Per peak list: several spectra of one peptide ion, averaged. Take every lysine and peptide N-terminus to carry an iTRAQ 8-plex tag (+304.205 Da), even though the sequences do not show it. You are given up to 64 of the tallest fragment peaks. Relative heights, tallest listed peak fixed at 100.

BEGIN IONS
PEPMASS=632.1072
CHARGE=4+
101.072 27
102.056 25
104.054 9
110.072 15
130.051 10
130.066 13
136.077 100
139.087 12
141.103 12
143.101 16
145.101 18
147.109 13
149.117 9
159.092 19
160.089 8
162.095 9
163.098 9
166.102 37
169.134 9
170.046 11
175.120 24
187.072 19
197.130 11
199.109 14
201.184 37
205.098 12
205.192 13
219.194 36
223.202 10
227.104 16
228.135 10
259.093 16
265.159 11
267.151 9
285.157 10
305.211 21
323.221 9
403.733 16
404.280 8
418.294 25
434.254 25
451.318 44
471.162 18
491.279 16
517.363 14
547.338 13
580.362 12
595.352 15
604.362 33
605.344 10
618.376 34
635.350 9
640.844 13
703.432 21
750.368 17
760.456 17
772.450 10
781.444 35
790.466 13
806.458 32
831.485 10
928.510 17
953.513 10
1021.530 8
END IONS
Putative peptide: LVDASYQQAVNLLPEEK
Conf.: 99%
Molecular formula: C99[13C]14H185N27[15N]2O35 | Calculated mass: 2524.3998 Da | Backbone bonds with an ion: 8 of 16 | Protein's organism: Escherichia coli
Fragment matches:
- y1, 451.318
- y2, 580.362
- y4, 806.458
- y4^2, 403.733
- b1, 418.294
- b2, 517.363
- b4, 703.432
- b5, 790.466
- b6, 953.513
- b5-H2O, 772.450
- int. AVN, 285.157
- imm Q, 101.072
- imm E, 102.056
- imm Y, 136.077
- cleaved tag, 305.211

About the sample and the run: Species of origin: Escherichia coli. Precursors were fragmented using HCD.